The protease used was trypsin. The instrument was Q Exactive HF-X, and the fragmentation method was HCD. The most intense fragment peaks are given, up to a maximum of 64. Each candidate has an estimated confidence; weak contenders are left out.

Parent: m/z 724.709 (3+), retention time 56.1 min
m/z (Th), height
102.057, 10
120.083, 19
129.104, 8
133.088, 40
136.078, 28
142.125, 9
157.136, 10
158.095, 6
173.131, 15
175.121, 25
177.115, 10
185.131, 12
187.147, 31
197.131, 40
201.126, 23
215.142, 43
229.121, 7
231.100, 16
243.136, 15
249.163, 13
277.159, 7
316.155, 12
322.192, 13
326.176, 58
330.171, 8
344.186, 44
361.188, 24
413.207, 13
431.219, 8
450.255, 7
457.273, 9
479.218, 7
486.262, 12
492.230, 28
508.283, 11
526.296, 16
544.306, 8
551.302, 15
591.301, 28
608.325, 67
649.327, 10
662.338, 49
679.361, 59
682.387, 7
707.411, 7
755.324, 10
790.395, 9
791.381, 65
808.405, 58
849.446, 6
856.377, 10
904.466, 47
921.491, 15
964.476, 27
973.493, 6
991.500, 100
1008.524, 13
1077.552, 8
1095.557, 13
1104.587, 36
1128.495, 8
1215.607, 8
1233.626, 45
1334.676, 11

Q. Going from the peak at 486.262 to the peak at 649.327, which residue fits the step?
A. The two peaks differ by 163.065; this matches tyrosine (Y), residue mass 163.063.

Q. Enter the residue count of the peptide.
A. The peptide is 19 residues long.

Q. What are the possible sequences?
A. DKEIYSIDISSLEAGTQFR
How sure: very strong, 99%

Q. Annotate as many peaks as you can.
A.
m/z 102.057: Imm-E
m/z 120.083: Imm-F
m/z 136.078: Imm-Y
m/z 158.095: y1-NH3
m/z 173.131: SI-CO internal
m/z 175.121: y1
m/z 201.126: SI internal
m/z 215.142: EI-CO internal
m/z 229.121: ID internal
m/z 243.136: EI internal
m/z 249.163: IY-CO internal
m/z 277.159: IY internal
m/z 316.155: SID internal
m/z 322.192: y2
m/z 330.171: SLE internal
m/z 450.255: y3
m/z 479.218: YSID internal
m/z 486.262: b4
m/z 551.302: y4
m/z 591.301: y5-NH3
m/z 608.325: y5
m/z 649.327: b5
m/z 662.338: y12^2+
m/z 679.361: y6
m/z 790.395: y7-H2O
m/z 791.381: y7-NH3
m/z 808.405: y7
m/z 849.446: b7
m/z 904.466: y8-NH3
m/z 921.491: y8
m/z 964.476: b8
m/z 991.500: y9-NH3
m/z 1008.524: y9
m/z 1077.552: b9
m/z 1095.557: y10
m/z 1233.626: b11-H2O

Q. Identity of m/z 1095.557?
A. mz=1095.557; ion=y10; description=the last 10 residues (SSLEAGTQFR), charge 1+

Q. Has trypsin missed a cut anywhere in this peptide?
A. Count: 1. Location: after K2.

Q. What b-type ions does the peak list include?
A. b4, b5, b7, b8 and b9.